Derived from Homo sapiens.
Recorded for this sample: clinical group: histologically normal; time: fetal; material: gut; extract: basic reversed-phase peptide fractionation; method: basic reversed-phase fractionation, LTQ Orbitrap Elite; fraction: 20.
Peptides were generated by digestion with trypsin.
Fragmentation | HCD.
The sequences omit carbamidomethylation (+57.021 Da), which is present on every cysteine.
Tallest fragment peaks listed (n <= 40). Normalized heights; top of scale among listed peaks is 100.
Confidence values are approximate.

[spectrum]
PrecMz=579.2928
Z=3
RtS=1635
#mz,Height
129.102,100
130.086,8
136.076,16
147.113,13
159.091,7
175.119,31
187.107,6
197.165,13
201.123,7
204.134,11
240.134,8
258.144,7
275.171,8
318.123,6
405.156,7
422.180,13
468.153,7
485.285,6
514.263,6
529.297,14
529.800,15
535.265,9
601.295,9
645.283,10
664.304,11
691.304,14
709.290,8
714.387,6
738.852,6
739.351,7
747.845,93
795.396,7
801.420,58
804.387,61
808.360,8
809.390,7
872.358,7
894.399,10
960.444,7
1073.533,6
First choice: KILSREDTEEISCR, probability 99%
Modified residues: only the fixed ones
Formula: C70H122N22O27S
Precursor mass error: -0.3 ppm
Explained intensity: 40%
Cleavages seen: 8 of 13
From protein: B-cell lymphoma/leukemia 10 (BCL10, O95999)
Position in protein: 45-58
Neutral mass: 1734.857 Da
Residues the ladder does not order: S4-D7, T8-E9, S12-C13
Annotation: y12++ at 747.845; y13++ at 804.387; y1 at 175.119; y11++ at 691.304; y3 at 422.180; y5 at 664.304; y7 at 894.399; y4 at 535.265; y3-NH3 at 405.156; internal LS at 201.123; y2-NH3 at 318.123